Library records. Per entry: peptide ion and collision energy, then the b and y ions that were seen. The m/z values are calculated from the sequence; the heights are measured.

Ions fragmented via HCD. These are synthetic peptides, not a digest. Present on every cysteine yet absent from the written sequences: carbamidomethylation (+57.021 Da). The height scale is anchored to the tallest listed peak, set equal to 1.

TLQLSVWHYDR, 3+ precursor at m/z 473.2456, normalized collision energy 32
<peaks>
175.119   0.39 [y1]
215.139   0.48 [b2]
290.146   0.12 [y2]
295.638   0.18 [y4²⁺]
343.198   0.05 [b3]
388.677   0.48 [y5²⁺]
438.212   0.14 [y6²⁺]
453.209   0.54 [y3]
481.728   0.39 [y7²⁺]
538.270   0.42 [y8²⁺]
590.268   0.88 [y4]
602.299   0.07 [y9²⁺]
658.841   0.02 [y10²⁺]
776.347   1.00 [y5]
875.416   0.22 [y6]
962.448   0.66 [y7]
1075.532   0.12 [y8]
</peaks>

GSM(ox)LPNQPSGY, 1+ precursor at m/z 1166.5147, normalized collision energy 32
<peaks>
145.061   0.01 [b2]
182.081   0.04 [y1]
239.103   0.04 [y2]
292.096   0.46 [b3]
326.135   0.11 [y3]
405.180   0.28 [b4]
423.187   0.77 [y4]
502.233   0.10 [b5]
551.246   0.20 [y5]
616.276   0.18 [b6]
665.289   0.05 [y6]
744.334   0.42 [b7]
762.342   1.00 [y7]
841.387   0.02 [b8]
875.426   0.17 [y8]
928.419   0.02 [b9]
985.441   0.01 [b10]
1022.461   0.01 [y9]
</peaks>

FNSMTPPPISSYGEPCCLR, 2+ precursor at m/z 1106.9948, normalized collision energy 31
<peaks>
175.119   0.04 [y1]
262.119   0.20 [b2]
349.151   0.22 [b3]
581.239   0.04 [b5]
705.317   0.45 [y5]
719.826   0.14 [y12²⁺]
768.353   0.91 [y13²⁺]
816.879   1.00 [y14²⁺]
834.360   0.03 [y6]
891.381   0.17 [y7]
1054.444   0.12 [y8]
1141.476   0.15 [y9]
1228.509   0.27 [y10]
1438.645   0.24 [y12]
1535.698   0.23 [y13]
1632.751   0.50 [y14]
</peaks>

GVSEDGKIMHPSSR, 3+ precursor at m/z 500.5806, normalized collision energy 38
<peaks>
157.097   0.24 [b2]
175.119   0.12 [y1]
223.622   0.11 [y4²⁺]
244.129   0.04 [b3]
262.151   0.04 [y2]
292.151   0.04 [y5²⁺]
349.183   0.11 [y3]
357.671   0.02 [y6²⁺]
446.236   1.00 [y4]
478.261   0.05 [y8²⁺]
506.771   0.13 [y9²⁺]
564.285   0.15 [y10²⁺]
583.295   0.41 [y5]
619.795   0.04 [b12²⁺]
628.806   0.03 [y11²⁺]
663.311   0.02 [b13²⁺]
672.322   0.14 [y12²⁺]
673.315   0.03 [b7]
714.335   0.57 [y6]
786.399   0.02 [b8]
827.419   0.38 [y7]
917.440   0.02 [b9]
955.514   0.02 [y8]
1012.536   0.04 [y9]
1127.563   0.05 [y10]
</peaks>

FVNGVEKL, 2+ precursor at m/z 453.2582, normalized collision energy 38
<peaks>
132.102   0.46 [y1]
247.144   0.31 [b2]
260.197   1.00 [y2]
361.187   0.05 [b3]
389.239   0.47 [y3]
418.208   0.04 [b4]
488.308   0.09 [y4]
545.329   0.26 [y5]
659.372   0.27 [y6]
758.441   0.08 [y7]
</peaks>

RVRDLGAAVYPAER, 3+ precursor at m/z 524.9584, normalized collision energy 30
<peaks>
175.119   0.64 [y1]
206.643   0.05 [b3²⁺]
236.629   0.12 [y4²⁺]
264.156   1.00 [b4²⁺]
304.162   0.01 [y2]
318.161   0.09 [y5²⁺]
320.698   0.04 [b5²⁺]
375.199   0.04 [y3]
384.727   0.09 [b7²⁺]
420.246   0.19 [b8²⁺]
469.780   0.30 [b9²⁺]
472.251   0.64 [y4]
527.305   0.03 [b4]
551.312   0.63 [b10²⁺]
599.838   0.05 [b11²⁺]
635.315   0.38 [y5]
699.878   0.55 [b13²⁺]
708.883   0.12 [y13²⁺]
734.383   0.13 [y6]
768.448   0.02 [b7]
805.420   0.08 [y7]
876.457   0.03 [y8]
933.479   0.04 [y9]
938.553   0.02 [b9]
1046.563   0.21 [y10]
</peaks>

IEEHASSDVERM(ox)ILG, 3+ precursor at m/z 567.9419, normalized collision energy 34
<peaks>
189.123   0.20 [y2]
243.134   0.14 [b2]
435.185   0.10 [b8²⁺]
484.720   0.03 [b9²⁺]
509.235   0.16 [b4]
580.273   0.19 [b5]
627.291   0.38 [b11²⁺]
667.305   0.04 [b6]
700.809   1.00 [b12²⁺]
757.351   0.22 [b13²⁺]
869.364   0.23 [b8]
</peaks>

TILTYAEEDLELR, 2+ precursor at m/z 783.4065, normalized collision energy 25
<peaks>
175.119   0.07 [y1]
215.139   1.00 [b2]
288.203   0.12 [y2]
328.223   0.30 [b3]
417.246   0.10 [y3]
429.271   0.24 [b4]
530.330   0.10 [y4]
569.275   0.14 [y9²⁺]
592.334   0.04 [b5]
619.799   0.06 [y10²⁺]
645.357   0.23 [y5]
663.371   0.04 [b6]
676.341   0.30 [y11²⁺]
732.883   0.01 [y12²⁺]
774.399   0.52 [y6]
792.414   0.02 [b7]
903.442   0.48 [y7]
921.456   0.01 [b8]
974.479   0.86 [y8]
1036.483   0.02 [b9]
1137.542   0.66 [y9]
1149.567   0.01 [b10]
1238.590   0.72 [y10]
1278.610   0.01 [b11]
1351.674   0.50 [y11]
</peaks>

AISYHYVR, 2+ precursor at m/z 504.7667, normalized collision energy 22
<peaks>
175.119   0.06 [y1]
185.128   0.24 [b2]
272.160   0.09 [b3]
274.187   0.04 [y2]
287.658   0.07 [y4²⁺]
369.190   0.10 [y5²⁺]
412.706   1.00 [y6²⁺]
437.251   0.13 [y3]
469.248   0.18 [y7²⁺]
572.283   0.05 [b5]
574.310   0.24 [y4]
735.346   0.03 [b6]
737.373   0.11 [y5]
824.405   0.80 [y6]
834.414   0.03 [b7]
</peaks>

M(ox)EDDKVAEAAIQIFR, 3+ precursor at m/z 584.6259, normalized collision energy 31
<peaks>
175.119   0.12 [y1]
277.085   0.06 [b2]
282.169   0.03 [y4²⁺]
322.187   0.15 [y2]
338.711   0.07 [y5²⁺]
367.655   0.01 [b6²⁺]
392.112   0.03 [b3]
403.173   0.02 [b7²⁺]
435.271   0.37 [y3]
467.695   0.07 [b8²⁺]
503.213   0.20 [b9²⁺]
507.139   0.06 [b4]
538.732   0.06 [b10²⁺]
563.330   1.00 [y4]
623.369   0.01 [y11²⁺]
635.234   0.04 [b5]
676.414   0.59 [y5]
680.883   0.02 [y12²⁺]
734.303   0.06 [b6]
738.396   0.05 [y13²⁺]
747.451   0.41 [y6]
802.918   0.02 [y14²⁺]
805.340   0.08 [b7]
818.488   0.31 [y7]
934.382   0.07 [b8]
947.531   0.14 [y8]
1005.419   0.07 [b9]
1018.568   0.15 [y9]
1076.456   0.14 [b10]
1117.636   0.04 [y10]
1189.541   0.01 [b11]
</peaks>

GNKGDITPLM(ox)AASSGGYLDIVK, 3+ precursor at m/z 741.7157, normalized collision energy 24
<peaks>
147.113   0.16 [y1]
359.265   0.05 [y3]
474.292   0.04 [y4]
522.263   0.32 [b10²⁺]
557.782   0.37 [b11²⁺]
585.299   0.23 [b6]
593.300   0.42 [b12²⁺]
636.816   0.20 [b13²⁺]
664.332   0.07 [y13²⁺]
686.347   0.28 [b7]
769.400   0.42 [y15²⁺]
807.461   0.27 [y7]
819.924   0.19 [y16²⁺]
864.483   0.47 [y8]
896.484   0.19 [b9]
951.515   0.42 [y9]
1038.547   1.00 [y10]
1109.584   0.24 [y11]
1180.621   0.22 [y12]
</peaks>